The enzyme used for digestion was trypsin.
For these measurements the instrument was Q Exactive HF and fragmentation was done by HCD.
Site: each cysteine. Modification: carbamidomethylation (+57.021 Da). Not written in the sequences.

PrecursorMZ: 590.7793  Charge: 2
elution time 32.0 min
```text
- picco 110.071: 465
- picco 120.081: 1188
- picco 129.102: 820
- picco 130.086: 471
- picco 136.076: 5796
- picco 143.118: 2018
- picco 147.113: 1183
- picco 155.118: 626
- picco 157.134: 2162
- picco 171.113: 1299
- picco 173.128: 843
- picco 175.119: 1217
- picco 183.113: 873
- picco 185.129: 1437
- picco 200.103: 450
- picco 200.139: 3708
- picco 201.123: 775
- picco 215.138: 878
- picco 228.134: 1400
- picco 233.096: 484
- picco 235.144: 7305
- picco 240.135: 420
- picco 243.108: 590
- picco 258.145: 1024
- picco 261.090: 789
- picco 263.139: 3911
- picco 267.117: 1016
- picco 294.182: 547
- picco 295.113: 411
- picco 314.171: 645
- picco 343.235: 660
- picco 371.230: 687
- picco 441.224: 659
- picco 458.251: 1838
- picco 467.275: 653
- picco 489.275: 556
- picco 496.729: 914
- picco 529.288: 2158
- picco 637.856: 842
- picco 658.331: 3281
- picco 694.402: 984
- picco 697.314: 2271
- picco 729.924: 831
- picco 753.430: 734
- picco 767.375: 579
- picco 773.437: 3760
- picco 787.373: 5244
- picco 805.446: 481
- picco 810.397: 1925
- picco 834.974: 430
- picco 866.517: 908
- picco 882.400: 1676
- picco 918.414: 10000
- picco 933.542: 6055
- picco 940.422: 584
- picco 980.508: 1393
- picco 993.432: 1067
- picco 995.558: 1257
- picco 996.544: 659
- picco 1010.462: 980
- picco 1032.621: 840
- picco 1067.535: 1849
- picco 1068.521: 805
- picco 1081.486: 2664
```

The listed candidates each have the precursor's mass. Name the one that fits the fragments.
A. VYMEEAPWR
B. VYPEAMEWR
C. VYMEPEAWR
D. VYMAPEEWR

A, VYMEEAPWR.

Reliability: very high
Fragment annotation:
y1 +R 175.119
y3 +PW 458.251
y4 +A 529.288
y5 +E 658.331
y6 +E 787.373
y7 +M 918.414
y8 +Y 1081.486
b2 +VY 263.139
y3-NH3 441.224
a2 235.144
ME-CO internal 233.096
ME internal 261.090
YM-CO internal 267.117
YM internal 295.113
Y immonium 136.076
Further peaks fit a co-eluting peptide: ISGLIYEETR/2 at m/z 590.81, with b2 201.123, b3 258.145, b4 371.230, y5 697.314, y6 810.397, y8 980.508, y9 1067.535